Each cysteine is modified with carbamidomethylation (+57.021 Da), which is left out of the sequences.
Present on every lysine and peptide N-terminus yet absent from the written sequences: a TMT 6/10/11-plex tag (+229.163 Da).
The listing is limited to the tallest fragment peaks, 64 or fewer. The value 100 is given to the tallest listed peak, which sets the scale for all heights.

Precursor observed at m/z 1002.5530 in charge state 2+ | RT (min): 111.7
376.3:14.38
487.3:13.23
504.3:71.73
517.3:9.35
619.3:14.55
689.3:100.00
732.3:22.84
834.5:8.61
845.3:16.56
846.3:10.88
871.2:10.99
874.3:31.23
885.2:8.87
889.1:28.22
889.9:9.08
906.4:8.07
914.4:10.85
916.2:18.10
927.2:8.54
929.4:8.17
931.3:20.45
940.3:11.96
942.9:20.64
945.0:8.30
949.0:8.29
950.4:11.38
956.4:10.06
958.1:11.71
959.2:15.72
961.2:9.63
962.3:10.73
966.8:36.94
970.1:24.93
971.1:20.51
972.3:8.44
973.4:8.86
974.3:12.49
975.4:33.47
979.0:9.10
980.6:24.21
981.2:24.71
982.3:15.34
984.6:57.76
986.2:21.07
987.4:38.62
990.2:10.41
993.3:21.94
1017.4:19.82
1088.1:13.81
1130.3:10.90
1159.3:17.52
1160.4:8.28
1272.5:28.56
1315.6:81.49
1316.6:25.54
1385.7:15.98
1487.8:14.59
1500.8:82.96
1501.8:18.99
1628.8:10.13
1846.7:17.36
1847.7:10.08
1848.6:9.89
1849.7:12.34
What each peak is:
y1 +K 376.3
y2 +Q 504.3
y3 +D 619.3
y4 +L 732.3
y5 +I 845.3
y6 +A 916.2
y7 +T 1017.4
y10 +GQI 1315.6
y12 +GD 1487.8
b3 +GTE 517.3
b5 +GD 689.3
b7 +GQ 874.3
b8 +I 987.4
b10 +TA 1159.3
b11 +I 1272.5
b12 +L 1385.7
b13 +D 1500.8
b14 +Q 1628.8
p-H2O++ 993.3
y5 13C 846.3
b10 13C 1160.4
y10 13C 1316.6
b13 13C 1501.8
Shortlist:
1. GTEGDGQITAILDQK: high
Mods: only the fixed ones | Elemental formula: C80[13C]8H148N20[15N]2O30 | Calculated monoisotopic mass: 2003.0941 Da | Mass error: -1.3 ppm | Share of listed intensity explained: 52% | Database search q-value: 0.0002 | Protein match: Protein RUFY3 (RUFY3, Q7L099) | Residues the ladder does not order: G1-E3, G4-D5, G6-Q7

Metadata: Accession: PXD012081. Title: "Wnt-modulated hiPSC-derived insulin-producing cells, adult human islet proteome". The sample derives from Homo sapiens. Enzyme used for proteolysis: trypsin. Fragmentation by CID; spectra measured on Orbitrap Fusion. MS2 resolution: low (0.5 m/z tolerance).